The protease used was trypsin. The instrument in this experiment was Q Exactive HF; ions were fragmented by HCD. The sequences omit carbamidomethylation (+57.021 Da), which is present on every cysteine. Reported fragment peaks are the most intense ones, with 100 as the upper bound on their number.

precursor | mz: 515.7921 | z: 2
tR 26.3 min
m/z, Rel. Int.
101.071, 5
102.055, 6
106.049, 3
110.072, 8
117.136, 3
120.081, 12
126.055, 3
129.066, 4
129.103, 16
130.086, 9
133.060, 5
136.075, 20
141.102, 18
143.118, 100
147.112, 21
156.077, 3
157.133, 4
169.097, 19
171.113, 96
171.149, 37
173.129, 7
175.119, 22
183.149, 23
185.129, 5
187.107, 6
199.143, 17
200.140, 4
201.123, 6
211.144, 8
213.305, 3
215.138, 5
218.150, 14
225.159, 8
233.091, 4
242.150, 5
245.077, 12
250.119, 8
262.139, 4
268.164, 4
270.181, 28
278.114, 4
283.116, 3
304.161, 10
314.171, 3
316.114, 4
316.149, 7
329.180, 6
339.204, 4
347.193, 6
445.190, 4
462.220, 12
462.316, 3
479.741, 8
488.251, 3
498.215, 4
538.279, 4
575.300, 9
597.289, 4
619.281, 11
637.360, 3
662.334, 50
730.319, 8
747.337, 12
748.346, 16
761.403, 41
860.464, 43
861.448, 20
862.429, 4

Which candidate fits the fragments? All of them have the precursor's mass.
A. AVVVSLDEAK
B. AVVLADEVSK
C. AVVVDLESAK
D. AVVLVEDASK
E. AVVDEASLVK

Choose A, AVVVSLDEAK.

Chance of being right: 99%
Matched peaks: {"147.112": "y1 +K", "218.150": "y2 +A", "347.193": "y3 +E", "462.220": "y4 +D", "575.300": "y5 +L", "662.334": "y6 +S", "761.403": "y7 +V", "860.464": "y8 +V", "171.113": "b2 +AV", "270.181": "b3 +V", "129.103": "y1-H2O", "130.086": "y1-NH3", "200.140": "y2-H2O", "201.123": "y2-NH3", "329.180": "y3-H2O", "445.190": "y4-NH3", "143.118": "a2", "169.097": "int. VS-H2O", "171.149": "int. VV-CO", "187.107": "int. VS", "199.143": "int. VV", "245.077": "int. DE", "316.114": "int. DEA", "316.149": "int. SLD", "102.055": "immonium E"}